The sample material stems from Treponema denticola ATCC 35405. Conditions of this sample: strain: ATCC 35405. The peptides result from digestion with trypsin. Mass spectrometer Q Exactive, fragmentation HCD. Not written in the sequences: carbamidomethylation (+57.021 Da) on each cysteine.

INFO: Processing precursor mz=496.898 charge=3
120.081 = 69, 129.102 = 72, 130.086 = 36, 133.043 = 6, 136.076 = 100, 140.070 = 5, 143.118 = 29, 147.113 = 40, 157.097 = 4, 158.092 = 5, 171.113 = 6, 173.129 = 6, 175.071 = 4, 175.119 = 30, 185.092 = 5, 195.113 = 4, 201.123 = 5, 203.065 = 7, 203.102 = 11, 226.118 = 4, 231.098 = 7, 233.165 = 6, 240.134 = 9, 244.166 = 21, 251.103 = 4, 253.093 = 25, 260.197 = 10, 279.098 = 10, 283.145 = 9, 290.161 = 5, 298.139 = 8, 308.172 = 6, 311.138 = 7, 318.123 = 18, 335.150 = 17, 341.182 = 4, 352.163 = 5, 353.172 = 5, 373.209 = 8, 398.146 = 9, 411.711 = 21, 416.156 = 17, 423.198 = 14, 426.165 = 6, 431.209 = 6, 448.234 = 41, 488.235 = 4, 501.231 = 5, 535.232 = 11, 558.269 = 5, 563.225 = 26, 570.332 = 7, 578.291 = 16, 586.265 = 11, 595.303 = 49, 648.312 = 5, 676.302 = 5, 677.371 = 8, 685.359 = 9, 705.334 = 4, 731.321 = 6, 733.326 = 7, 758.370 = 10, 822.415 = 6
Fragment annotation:
175.119 → y1
335.150 → y2
448.234 → y3
595.303 → y4
758.370 → y5
501.231 → y7²⁺
231.098 → b2
488.235 → b4
731.321 → b6
158.092 → y1-NH3
318.123 → y2-NH3
431.209 → y3-NH3
341.182 → b3-H2O
203.102 → a2
283.145 → internal-YF-CO
311.138 → internal-YF
120.081 → immonium F
133.043 → immonium C(cam)
136.076 → immonium Y
Best candidate: TEKENEYFLCR (0.99)
Modified residues: only the fixed ones
Calculated mass: 1487.6715 Da
Backbone bonds with an ion: 7 of 10
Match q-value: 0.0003
Protein match: Lipoprotein, putative (TDE_0993, Q73P07)
Protein positions: 389-399
Taxon: Treponema denticola
Residues the ladder does not order: T1-E2, K3-E4, N5-E6
Probably mixed in: AVHDYFIK (2+, m/z 496.76): y1 147.113, b2 171.113, y2 260.197, b3 308.172, b4 423.198, y4 570.332, b5 586.265, y5 685.359, b6 733.326, y6 822.415